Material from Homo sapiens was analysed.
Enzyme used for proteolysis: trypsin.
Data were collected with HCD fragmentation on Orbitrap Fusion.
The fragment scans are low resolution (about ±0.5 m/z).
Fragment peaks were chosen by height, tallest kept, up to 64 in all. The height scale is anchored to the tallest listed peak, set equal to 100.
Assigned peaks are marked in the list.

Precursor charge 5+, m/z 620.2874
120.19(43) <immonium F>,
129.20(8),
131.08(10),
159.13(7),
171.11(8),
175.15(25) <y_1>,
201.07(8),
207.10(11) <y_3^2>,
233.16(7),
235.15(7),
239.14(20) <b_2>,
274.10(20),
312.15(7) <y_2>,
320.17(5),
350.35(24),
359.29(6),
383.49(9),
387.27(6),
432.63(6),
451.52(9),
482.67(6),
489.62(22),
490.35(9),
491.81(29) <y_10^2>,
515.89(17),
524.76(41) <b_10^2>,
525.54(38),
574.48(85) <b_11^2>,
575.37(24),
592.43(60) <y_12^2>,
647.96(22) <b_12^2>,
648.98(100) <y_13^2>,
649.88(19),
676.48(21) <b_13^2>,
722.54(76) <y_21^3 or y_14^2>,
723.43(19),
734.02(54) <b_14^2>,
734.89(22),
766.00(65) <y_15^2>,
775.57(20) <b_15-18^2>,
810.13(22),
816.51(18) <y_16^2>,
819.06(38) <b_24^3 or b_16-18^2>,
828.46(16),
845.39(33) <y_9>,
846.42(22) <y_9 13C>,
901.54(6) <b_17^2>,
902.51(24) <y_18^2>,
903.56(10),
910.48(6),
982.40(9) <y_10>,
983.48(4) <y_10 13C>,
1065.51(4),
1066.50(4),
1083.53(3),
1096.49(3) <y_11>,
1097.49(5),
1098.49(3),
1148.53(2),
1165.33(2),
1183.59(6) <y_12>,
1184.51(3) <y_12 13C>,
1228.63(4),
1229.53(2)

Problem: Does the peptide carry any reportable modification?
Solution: No, nothing to report.

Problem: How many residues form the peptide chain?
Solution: Residues: 30.

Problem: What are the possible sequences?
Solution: HTMHVGRGGDVFGDTSFLSNHGGSSGSTHR (very high)

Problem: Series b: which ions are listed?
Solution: b2, b10, b11, b12, b13, b14 and b17.

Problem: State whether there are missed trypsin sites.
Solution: Count: 1. Location: after R7.